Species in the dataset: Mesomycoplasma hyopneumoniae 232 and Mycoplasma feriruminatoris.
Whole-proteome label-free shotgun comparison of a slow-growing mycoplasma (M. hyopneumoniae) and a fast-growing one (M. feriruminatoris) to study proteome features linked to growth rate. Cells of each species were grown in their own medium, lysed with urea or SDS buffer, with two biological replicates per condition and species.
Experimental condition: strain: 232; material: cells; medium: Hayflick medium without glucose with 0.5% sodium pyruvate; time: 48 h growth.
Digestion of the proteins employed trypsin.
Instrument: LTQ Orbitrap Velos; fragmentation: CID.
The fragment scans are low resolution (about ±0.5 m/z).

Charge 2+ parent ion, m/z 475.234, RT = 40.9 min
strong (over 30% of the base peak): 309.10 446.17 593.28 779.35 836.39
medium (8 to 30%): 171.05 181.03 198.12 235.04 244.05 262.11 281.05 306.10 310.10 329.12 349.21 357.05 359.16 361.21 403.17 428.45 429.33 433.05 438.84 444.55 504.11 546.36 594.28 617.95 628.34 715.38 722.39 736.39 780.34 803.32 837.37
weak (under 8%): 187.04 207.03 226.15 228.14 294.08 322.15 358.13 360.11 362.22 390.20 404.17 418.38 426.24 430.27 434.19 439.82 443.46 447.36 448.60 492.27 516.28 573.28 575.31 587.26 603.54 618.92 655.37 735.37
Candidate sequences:
#1 LGGEFSPDK, secure
Modifications: none
Calculated mass: 948.4553 Da
Cleavages seen: 8 of 8
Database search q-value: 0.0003
Protein: RNA polymerase sigma factor (rpoD, Q601Y8)
Residues: 543-551
Species: Mesomycoplasma hyopneumoniae
Neutral mass: 948.453 Da
Marked peaks: 836.39 is y8; 779.35 is y7; 593.28 is y5; 446.17 is y4; 837.37 is y8 isotope; 780.34 is y7 isotope; 359.16 is y3; 357.05 is b4; 594.28 is y5 isotope; 171.05 is b2; 329.12 is a4; 262.11 is y2; 722.39 is y6; 803.32 is b8; 504.11 is b5; 447.36 is y4 isotope; 358.13 is b4 isotope; 573.28 is b6-H2O; 228.14 is b3; 360.11 is y3 isotope; 575.31 is y5-H2O; 390.20 is y7^2